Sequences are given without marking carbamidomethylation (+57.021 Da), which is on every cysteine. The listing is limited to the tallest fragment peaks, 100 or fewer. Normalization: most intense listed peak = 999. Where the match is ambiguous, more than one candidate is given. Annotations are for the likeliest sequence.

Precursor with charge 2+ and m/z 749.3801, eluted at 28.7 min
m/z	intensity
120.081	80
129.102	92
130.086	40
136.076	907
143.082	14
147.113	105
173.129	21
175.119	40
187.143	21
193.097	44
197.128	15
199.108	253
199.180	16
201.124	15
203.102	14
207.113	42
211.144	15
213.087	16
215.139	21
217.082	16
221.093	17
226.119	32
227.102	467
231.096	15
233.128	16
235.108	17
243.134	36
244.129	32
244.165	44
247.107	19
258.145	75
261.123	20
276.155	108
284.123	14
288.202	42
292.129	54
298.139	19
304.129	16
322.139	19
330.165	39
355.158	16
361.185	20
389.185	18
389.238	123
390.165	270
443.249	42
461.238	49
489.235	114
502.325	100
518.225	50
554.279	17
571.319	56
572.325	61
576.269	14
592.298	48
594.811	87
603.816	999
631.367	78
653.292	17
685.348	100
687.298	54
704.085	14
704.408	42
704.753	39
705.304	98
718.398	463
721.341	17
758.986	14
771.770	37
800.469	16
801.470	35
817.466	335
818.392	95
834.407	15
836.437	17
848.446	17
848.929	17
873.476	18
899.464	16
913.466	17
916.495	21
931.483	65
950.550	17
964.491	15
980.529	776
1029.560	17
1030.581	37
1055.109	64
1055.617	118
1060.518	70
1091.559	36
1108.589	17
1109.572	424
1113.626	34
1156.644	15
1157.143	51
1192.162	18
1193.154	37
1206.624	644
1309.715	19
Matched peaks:
| m/z | ion |
|---|---|
| 147.113 | y1 |
| 276.155 | y2 |
| 389.238 | y3 |
| 502.325 | y4 |
| 631.367 | y5 |
| 718.398 | y6 |
| 817.466 | y7 |
| 980.529 | y8 |
| 1109.572 | y9 |
| 1206.624 | y10 |
| 603.816 | y10²⁺ |
| 685.348 | y11²⁺ |
| 292.129 | b3 |
| 389.185 | b4 |
| 518.225 | b5 |
| 129.102 | y1-H2O |
| 130.086 | y1-NH3 |
| 258.145 | y2-H2O |
| 1091.559 | y9-H2O |
| 594.811 | y10-H2O²⁺ |
| 361.185 | a4 |
| 193.097 | GY-CO internal |
| 199.108 | PQ[+0.9840]-CO internal |
| 215.139 | EI-CO internal |
| 217.082 | SE internal |
| 221.093 | GY internal |
| 227.102 | PQ[+0.9840] internal |
| 233.128 | YP-CO internal |
| 243.134 | EI internal |
| 261.123 | YP internal |
| 330.165 | SEI internal |
| 390.165 | YPQ[+0.9840] internal |
| 443.249 | SEIL internal |
| 489.235 | PQ[+0.9840]YV internal |
| 576.269 | PQ[+0.9840]YVS internal |
| 705.304 | PQ[+0.9840]YVSE internal |
| 136.076 | imm Y |
Candidate: AGYPQ[+0.9840]YVSEILEK
Probability correct: 0.99
Mods: deamidation on Q5; Molecular formula: C69H104N14O23; Theoretical neutral mass: 1496.7399 Da; Precursor error: +3.9 ppm; Explained intensity: 79%; Backbone bonds with an ion: 11 of 12; Protein: Leucine-rich PPR motif-containing protein, mitochondrial (LRPPRC, P42704); Position in protein: 315-327; Taxon: Homo sapiens; Observed mass: 1496.746 Da; Order not fixed by the main ion series: A1-G2

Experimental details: The specimen is from Homo sapiens. Protease used: trypsin. Fragmented by HCD.